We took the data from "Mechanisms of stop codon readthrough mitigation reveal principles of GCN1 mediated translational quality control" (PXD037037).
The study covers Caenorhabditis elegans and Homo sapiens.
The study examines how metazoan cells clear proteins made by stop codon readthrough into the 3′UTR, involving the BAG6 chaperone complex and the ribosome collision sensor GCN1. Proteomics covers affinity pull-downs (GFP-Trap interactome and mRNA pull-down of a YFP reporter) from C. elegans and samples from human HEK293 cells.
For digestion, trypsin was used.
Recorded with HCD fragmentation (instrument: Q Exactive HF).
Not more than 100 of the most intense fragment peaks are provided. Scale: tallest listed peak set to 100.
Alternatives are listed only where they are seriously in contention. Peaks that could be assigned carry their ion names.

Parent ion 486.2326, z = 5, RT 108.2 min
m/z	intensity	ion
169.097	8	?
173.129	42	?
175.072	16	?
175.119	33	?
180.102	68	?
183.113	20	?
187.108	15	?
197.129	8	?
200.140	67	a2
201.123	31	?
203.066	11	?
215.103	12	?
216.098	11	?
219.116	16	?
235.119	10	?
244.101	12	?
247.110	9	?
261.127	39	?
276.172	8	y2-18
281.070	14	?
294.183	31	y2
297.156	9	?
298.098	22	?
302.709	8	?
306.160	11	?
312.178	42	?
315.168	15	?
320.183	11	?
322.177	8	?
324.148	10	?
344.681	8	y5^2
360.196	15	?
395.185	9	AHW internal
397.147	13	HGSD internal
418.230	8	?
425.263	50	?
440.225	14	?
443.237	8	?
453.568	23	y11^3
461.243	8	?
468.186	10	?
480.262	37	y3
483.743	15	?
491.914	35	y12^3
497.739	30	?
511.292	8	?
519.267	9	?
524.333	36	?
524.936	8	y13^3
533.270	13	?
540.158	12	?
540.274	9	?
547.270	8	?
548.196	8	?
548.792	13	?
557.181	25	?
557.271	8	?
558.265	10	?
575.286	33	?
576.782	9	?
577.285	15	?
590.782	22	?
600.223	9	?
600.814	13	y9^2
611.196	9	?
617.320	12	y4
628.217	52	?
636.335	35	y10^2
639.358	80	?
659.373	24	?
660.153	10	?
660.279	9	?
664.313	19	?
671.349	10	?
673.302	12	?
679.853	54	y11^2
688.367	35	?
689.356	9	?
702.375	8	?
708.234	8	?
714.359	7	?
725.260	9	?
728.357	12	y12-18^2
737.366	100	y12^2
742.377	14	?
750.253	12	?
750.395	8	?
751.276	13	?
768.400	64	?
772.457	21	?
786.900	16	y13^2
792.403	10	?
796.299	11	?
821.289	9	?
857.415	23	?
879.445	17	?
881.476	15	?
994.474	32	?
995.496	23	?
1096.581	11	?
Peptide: NIC(+57.02)HGSDAVDSANREIAHWFK
Probability correct: 90%
Mods: carbamidomethylation on C3
Molecular formula: C104H155N33O33S
Calculated monoisotopic mass: 2426.1186 Da
Precursor error: +3.3 ppm
Intensity explained: 24%
Protein: Nucleoside diphosphate kinase (ndk-1, Q93576)
Residues: 115-135
Precursor neutral mass: 2426.127 Da
Stretches of unproven order: N1-A8, N13-I16, F20-K21